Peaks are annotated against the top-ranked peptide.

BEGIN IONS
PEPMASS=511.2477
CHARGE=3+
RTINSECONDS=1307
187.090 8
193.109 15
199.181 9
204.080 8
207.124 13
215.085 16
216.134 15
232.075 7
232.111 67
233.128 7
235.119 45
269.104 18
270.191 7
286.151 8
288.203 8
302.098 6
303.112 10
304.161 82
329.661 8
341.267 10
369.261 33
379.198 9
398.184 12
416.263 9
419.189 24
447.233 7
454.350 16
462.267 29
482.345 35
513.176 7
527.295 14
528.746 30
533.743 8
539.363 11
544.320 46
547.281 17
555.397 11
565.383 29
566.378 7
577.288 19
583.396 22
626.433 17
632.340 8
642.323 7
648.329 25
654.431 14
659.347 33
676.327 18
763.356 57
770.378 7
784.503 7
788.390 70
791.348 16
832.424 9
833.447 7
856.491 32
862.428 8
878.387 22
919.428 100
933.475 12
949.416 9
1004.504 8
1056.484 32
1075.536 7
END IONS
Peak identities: 216.134 (b2), 270.191 (y2-H2O), 288.203 (y2), 379.198 (b3), 398.184 (int(YPH)), 416.263 (y3), 513.176 (int(HMED)), 527.295 (y4-NH3), 528.746 (y8^2), 544.320 (y4), 642.323 (y5-NH3), 659.347 (y5), 770.378 (y6-H2O), 788.390 (y6), 919.428 (y7), 1056.484 (y8)
Ranked matches: {"SKYPHMEDQQLR": "99%"}
Modifications: none; Molecular formula: C65H102N20O21S; Precursor error: -2.4 ppm; Intensity explained: 32%; Bonds covered: 9 of 11; Measured neutral mass: 1530.721 Da
Probable co-eluting peptide: C(cam)VDADLSSR [z=2] - 462.267 (y4), 648.329 (y6), 763.356 (y7), 862.428 (y8)

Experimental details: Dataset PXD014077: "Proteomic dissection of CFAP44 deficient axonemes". Taxonomy: Leishmania mexicana MHOM/GT/2001/U1103. The sample: strain: MHOM/GT/2001/U1103 Cas9 T7; material: flagellar skeletons (axonemes) of promastigotes; genotype: parental (Cas9 T7); extract: detergent- and salt-insoluble flagellar skeleton fraction. The protease here was trypsin. Spectra were acquired by HCD fragmentation; the instrument was Q Exactive.